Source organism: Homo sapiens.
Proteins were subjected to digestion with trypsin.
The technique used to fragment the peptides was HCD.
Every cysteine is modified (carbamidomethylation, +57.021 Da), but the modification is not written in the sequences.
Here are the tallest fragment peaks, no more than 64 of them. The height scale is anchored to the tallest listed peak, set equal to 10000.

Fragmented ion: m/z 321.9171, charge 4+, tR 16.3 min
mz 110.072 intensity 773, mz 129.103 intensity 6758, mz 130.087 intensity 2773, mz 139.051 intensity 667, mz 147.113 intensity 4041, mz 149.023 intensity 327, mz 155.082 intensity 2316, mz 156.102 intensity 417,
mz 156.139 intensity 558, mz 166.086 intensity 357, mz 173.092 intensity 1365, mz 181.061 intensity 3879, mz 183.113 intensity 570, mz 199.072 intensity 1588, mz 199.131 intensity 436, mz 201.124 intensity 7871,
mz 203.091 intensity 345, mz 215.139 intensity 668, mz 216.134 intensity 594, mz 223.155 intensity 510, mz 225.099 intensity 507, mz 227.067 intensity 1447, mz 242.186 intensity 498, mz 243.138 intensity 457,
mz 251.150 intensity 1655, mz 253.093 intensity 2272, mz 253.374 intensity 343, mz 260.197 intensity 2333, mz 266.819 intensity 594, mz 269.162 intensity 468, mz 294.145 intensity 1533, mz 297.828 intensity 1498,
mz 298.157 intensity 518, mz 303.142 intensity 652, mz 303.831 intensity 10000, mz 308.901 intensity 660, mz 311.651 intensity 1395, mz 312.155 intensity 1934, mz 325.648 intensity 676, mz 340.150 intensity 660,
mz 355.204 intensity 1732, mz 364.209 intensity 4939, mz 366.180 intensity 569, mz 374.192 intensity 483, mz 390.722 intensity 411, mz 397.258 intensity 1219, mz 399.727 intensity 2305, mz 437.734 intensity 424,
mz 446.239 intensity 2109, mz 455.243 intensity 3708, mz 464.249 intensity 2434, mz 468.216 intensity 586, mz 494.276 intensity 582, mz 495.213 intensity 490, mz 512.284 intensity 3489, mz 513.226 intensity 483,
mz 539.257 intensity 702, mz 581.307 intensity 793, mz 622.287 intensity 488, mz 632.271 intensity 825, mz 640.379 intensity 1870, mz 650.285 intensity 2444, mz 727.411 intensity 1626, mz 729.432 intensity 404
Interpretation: EDIEASKDHLK (99%)
Precursor mass error: +2.8 ppm; Bond coverage: 8 of 10; Organism: Homo sapiens; Observed mass: 1283.639 Da; Residues the ladder does not order: E1-I3
Peaks accounted for: 147.113 y1, 260.197 y2, 397.258 y3, 199.131 y3²⁺, 512.284 y4, 640.379 y5, 727.411 y6, 364.209 y6²⁺, 399.727 y7²⁺, 266.819 y7³⁺, 464.249 y8²⁺, 513.226 b9²⁺, 129.103 y1-H2O, 130.087 y1-NH3, 242.186 y2-H2O, 494.276 y4-H2O, 355.204 y6-H2O²⁺, 390.722 y7-H2O²⁺, 455.243 y8-H2O²⁺, 227.067 b2-H2O, 340.150 b3-H2O, 366.180 internal-DHL, 110.072 H immonium